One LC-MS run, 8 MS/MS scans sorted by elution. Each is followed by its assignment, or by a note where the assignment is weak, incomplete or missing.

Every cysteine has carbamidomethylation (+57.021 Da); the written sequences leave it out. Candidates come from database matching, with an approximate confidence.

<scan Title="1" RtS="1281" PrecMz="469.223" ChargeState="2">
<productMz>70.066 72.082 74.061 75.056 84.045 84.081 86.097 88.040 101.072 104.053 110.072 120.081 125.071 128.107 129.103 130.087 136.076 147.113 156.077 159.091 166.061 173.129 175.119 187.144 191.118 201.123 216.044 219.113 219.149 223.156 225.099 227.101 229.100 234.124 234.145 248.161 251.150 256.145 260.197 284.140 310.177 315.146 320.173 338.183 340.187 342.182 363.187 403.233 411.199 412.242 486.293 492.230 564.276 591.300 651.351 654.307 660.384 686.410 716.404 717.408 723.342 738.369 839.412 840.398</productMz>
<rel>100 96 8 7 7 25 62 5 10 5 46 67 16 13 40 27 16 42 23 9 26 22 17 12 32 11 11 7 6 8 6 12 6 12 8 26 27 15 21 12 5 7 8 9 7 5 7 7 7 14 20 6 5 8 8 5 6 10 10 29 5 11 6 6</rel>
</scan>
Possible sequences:
1. PWQYDTK	moderate
Identified fragments:
| m/z | ion |
|---|---|
| 70.07 | imm(P) |
| 147.11 | y(1) |
| 129.10 | y(1)-H2O |
| 130.09 | y(1)-NH3 |
| 248.16 | y(2) |
| 84.08 | imm(K-NH3) |
| 136.08 | imm(Y) |
| 256.15 | a(2) |
| 284.14 | b(2) |
| 101.07 | imm(Q) |
| 159.09 | imm(W) |
| 74.06 | imm(T) |
| 363.19 | y(3) |
| 84.05 | imm(Q-NH3) |
| 840.40 | y(6) |
| 654.31 | y(5) |
| 88.04 | imm(D) |

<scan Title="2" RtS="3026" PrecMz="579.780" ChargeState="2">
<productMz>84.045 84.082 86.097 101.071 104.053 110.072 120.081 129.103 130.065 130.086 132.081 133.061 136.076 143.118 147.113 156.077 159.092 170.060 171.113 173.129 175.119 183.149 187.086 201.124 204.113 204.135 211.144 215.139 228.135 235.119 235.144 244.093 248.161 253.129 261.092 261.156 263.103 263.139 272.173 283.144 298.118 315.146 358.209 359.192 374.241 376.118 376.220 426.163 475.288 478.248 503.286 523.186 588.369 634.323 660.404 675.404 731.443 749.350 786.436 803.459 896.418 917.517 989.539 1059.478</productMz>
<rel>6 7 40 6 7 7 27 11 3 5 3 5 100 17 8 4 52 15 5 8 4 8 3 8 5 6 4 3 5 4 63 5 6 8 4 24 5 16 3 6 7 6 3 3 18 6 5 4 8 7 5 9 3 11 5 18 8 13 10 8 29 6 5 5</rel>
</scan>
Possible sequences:
1. VYFDMEIGGK	very high
Modified residues: none | Elemental formula: C53H79N11O16S | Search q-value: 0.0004 | Residues whose order the peaks leave open: none
Identified fragments:
| m/z | ion |
|---|---|
| 136.08 | imm(Y) |
| 235.14 | a(2) |
| 86.10 | imm(L/I) |
| 896.42 | y(8) |
| 120.08 | imm(F) |
| 261.16 | y(3) |
| 374.24 | y(4) |
| 143.12 | internal-IG-CO |
| 263.14 | b(2) |
| 749.35 | y(7) |
| 129.10 | y(1)-H2O |
| 634.32 | y(6) |
| 523.19 | internal-FDME |
| 147.11 | y(1) |
| 84.08 | imm(K-NH3) |
| 104.05 | imm(M) |
| 376.12 | internal-DME |
| 204.14 | y(2) |
| 84.05 | imm(E-H2O) |
| 171.11 | internal-IG |
| 1059.48 | y(9) |
| 263.10 | internal-FD |
| 503.29 | y(5) |
| 130.09 | y(1)-NH3 |
| 228.14 | internal-IGG |
| 261.09 | internal-ME |
| 426.16 | internal-YFD |

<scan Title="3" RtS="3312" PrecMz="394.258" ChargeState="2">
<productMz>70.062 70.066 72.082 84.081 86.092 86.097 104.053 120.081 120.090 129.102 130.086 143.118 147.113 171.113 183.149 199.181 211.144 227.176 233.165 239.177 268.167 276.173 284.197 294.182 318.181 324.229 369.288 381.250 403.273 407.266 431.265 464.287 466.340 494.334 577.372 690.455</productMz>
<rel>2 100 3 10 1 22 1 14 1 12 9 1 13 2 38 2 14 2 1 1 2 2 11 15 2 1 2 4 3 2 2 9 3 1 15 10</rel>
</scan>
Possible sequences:
1. PLLGLFK	very high
Modified residues: none | Elemental formula: C40H66N8O8 | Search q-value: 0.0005 | Residues whose order the peaks leave open: none
Identified fragments:
| m/z | ion |
|---|---|
| 70.07 | imm(P) |
| 183.15 | a(2) |
| 86.10 | imm(L/I) |
| 294.18 | y(2) |
| 577.37 | y(5) |
| 120.08 | imm(F) |
| 211.14 | b(2) |
| 147.11 | y(1) |
| 129.10 | y(1)-H2O |
| 284.20 | internal-LLG |
| 690.46 | y(6) |
| 84.08 | imm(K-NH3) |
| 130.09 | y(1)-NH3 |
| 464.29 | y(4) |
| 381.25 | b(4) |
| 466.34 | a(5) |
| 171.11 | internal-LG |
| 276.17 | y(2)-H2O |
| 407.27 | y(3) |
| 227.18 | internal-LL |
| 431.27 | internal-LGLF |
| 199.18 | internal-LL-CO |
| 318.18 | internal-GLF |
| 324.23 | b(3) |
| 143.12 | internal-LG-CO |
| 494.33 | b(5) |

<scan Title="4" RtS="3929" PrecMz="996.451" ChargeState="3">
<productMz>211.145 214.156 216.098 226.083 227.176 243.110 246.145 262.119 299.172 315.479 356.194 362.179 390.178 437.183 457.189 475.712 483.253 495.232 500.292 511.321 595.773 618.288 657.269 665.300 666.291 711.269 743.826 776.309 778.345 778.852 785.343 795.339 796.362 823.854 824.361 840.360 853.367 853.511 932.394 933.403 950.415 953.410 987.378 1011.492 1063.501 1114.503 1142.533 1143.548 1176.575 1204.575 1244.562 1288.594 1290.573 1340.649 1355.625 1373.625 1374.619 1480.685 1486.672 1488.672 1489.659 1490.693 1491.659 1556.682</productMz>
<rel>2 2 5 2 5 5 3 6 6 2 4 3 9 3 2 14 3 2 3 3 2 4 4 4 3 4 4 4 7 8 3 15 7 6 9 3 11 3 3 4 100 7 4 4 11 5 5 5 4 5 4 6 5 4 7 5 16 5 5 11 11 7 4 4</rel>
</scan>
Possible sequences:
1. LITTAMDHQMTENCYLIPGMGNFGDR isolated at M+2	high
Modified residues: only the fixed ones | Elemental formula: C126H197N35O41S4 | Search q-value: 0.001 | Residues whose order the peaks leave open: T3-Q9, T11-N13, G19-M20, G21-R26
Identified fragments:
| m/z | ion |
|---|---|
| 950.42 | y(9) |
| 475.71 | y(9)^2+ |
| 1063.50 | y(10) |
| 853.37 | y(8) |
| 824.36 | b(14)^2+ 13C |
| 953.41 | b(16)-NH3^2+ |
| 262.12 | internal-NF |
| 823.85 | b(14)^2+ |
| 227.18 | b(2) |
| 1486.67 | b(13) |
| 1142.53 | b(10) |
| 1011.49 | b(9) |
| 665.30 | y(6) |
| 1176.58 | y(11) |
| 437.18 | internal-CYL |
| 457.19 | internal-PGMGN |
| 211.15 | internal-IP |

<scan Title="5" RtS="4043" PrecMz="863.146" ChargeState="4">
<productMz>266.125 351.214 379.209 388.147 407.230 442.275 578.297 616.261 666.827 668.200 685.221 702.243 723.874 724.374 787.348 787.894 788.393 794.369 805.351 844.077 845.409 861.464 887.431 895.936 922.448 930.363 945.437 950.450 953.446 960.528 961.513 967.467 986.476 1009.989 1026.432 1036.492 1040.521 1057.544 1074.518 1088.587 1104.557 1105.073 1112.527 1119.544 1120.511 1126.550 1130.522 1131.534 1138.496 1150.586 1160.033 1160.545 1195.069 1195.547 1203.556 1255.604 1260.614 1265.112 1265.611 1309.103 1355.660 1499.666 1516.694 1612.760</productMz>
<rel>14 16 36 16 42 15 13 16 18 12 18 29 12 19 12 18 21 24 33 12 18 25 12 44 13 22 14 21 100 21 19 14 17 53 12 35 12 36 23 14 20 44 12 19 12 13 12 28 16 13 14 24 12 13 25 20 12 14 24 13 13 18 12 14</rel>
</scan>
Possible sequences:
1. NDDGNWIDLSGNEIDTDELGRPLDSEGNPYK isolated at M+1	very high
Modified residues: none | Elemental formula: C145H218N40O58 | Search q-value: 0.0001 | Residues whose order the peaks leave open: N1-W6, I7-D8, E18-L19, G20-R21, P22-D24, S25-E26, G27-N28, P29-K31
Identified fragments:
| m/z | ion |
|---|---|
| 953.45 | y(17)^2+ |
| 1009.99 | y(18)^2+ |
| 895.94 | y(16)^2+ |
| 407.23 | y(3) |
| 702.24 | b(6) |
| 1131.53 | y(20)^2+ |
| 1203.56 | y(22)^2+ |
| 1160.55 | y(21)^2+ 13C |
| 794.37 | y(7) |
| 1074.52 | y(19)^2+ |
| 930.36 | b(8) |
| 788.39 | y(14)^2+ 13C |
| 1119.54 | y(10) |
| 787.89 | y(14)^2+ |
| 845.41 | y(15)^2+ |
| 685.22 | b(6)-NH3 |
| 666.83 | y(12)^2+ |
| 388.15 | internal-SGNE |
| 1160.03 | y(21)^2+ |
| 1309.10 | y(24)-NH3^2+ |
| 578.30 | y(5) |
| 1026.43 | b(9)-NH3 |
| 887.43 | y(16)-NH3^2+ |

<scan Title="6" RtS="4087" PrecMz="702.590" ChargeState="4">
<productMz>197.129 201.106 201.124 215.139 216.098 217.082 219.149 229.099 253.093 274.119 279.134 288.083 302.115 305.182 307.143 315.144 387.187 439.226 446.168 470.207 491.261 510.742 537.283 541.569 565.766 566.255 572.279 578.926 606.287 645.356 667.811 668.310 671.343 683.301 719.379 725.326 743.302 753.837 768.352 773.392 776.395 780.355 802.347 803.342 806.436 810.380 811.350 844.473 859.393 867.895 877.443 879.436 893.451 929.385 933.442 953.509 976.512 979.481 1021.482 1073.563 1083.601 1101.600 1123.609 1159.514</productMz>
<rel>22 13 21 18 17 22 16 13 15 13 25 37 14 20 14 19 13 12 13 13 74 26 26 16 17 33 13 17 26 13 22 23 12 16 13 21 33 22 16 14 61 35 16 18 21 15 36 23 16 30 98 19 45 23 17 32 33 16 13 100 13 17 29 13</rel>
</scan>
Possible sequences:
1. N(deam)GDWQSIHTLSEHDLPVTGLDWGTK	high
Modified residues: deamidation on N1 | Elemental formula: C124H183N33O42 | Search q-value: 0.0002 | Residues whose order the peaks leave open: N1-D3, W4-I7, T9-H13, G23-K25
Identified fragments:
| m/z | ion |
|---|---|
| 1073.56 | y(10) |
| 877.44 | y(8) |
| 491.26 | y(4) |
| 776.40 | y(7) |
| 288.08 | b(3) |
| 811.35 | b(14)^2+ |
| 976.51 | y(9) |
| 867.90 | b(15)^2+ |
| 606.29 | y(5) |
| 537.28 | y(10)^2+ |
| 753.84 | b(13)^2+ |
| 217.08 | internal-SE |
| 197.13 | internal-PV |
| 201.12 | internal-SI |
| 305.18 | y(3) |
| 315.14 | internal-WQ |
| 215.14 | internal-TL |
| 216.10 | internal-QS |
| 578.93 | b(15)^3+ |
| 802.35 | b(7) |
| 253.09 | internal-HD |
| 302.12 | internal-DW |
| 719.38 | y(6) |
| 387.19 | internal-TGLD |
| 470.21 | b(8)^2+ |
| 274.12 | internal-DW-CO |
| 439.23 | y(8)^2+ |

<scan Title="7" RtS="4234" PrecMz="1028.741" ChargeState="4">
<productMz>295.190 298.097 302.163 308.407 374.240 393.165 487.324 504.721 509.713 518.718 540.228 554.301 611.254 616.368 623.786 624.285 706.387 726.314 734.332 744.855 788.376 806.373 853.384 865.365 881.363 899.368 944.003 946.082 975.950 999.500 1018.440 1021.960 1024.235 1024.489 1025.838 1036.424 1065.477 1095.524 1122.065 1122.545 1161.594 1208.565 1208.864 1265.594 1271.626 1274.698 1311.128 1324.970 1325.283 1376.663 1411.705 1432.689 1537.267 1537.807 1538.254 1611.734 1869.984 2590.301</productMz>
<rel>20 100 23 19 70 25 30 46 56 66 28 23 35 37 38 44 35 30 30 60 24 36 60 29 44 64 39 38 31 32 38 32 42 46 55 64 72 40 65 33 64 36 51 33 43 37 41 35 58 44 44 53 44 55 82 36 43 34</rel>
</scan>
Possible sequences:
1. HCIEANSSHPLLETDYTCIGANVDHLDESTLEIIGGK isolated at M+3	high
Modified residues: only the fixed ones | Elemental formula: C174H274N48O63S2 | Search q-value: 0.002 | Residues whose order the peaks leave open: H1-C2, I3-E4, N6-S8, P10-L11, L12-E13, T14-D24, D27-L31, I34-K37
Identified fragments:
| m/z | ion |
|---|---|
| 298.10 | b(2) |
| 374.24 | y(4) |
| 518.72 | b(9)^2+ |
| 899.37 | b(8) |
| 1036.42 | b(9) |
| 1161.59 | y(11) |
| 744.86 | b(13)^2+ |
| 509.71 | b(9)-H2O^2+ |
| 881.36 | b(8)-H2O |
| 1537.27 | y(28)^2+ |
| 624.29 | b(11)^2+ 13C |
| 1311.13 | y(24)^2+ |
| 623.79 | b(11)^2+ |
| 616.37 | y(6) |
| 1274.70 | y(12) |
| 611.25 | b(5) |
| 706.39 | y(13)^2+ |
| 975.95 | b(17)-H2O^2+ |
| 487.32 | y(5) |
| 540.23 | b(4) |
| 393.17 | b(3)-H2O |

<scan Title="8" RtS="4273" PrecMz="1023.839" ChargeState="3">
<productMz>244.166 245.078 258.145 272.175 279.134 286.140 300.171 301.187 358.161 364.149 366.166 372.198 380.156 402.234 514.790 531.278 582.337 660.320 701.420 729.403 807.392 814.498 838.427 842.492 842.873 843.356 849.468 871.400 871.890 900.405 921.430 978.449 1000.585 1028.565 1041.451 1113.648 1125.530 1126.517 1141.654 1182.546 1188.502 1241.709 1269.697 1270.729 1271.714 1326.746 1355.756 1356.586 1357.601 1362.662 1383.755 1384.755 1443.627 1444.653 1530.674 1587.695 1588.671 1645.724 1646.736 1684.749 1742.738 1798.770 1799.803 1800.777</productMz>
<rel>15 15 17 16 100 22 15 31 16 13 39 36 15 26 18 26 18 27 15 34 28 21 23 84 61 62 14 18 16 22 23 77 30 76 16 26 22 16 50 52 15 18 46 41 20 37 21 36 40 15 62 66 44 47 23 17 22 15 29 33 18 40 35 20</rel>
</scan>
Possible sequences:
1. LMDFELEMAFFVGGPEN(deam)ELGTRVPIEK	low
2. KIAMQQFSTFQTGSGNFGGDRTSPHEIK	very low
Identified fragments for the first candidate:
| m/z | ion |
|---|---|
| 1141.65 | y(10) |
| 1356.59 | b(11)-H2O |
| 1684.75 | b(15) |
| 1530.67 | b(13) |
| 1587.70 | b(14) |
| 258.15 | y(2)-H2O |

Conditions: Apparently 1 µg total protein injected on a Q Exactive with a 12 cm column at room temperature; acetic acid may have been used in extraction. The proteins had been digested by trypsin. How were the ions fragmented? By HCD.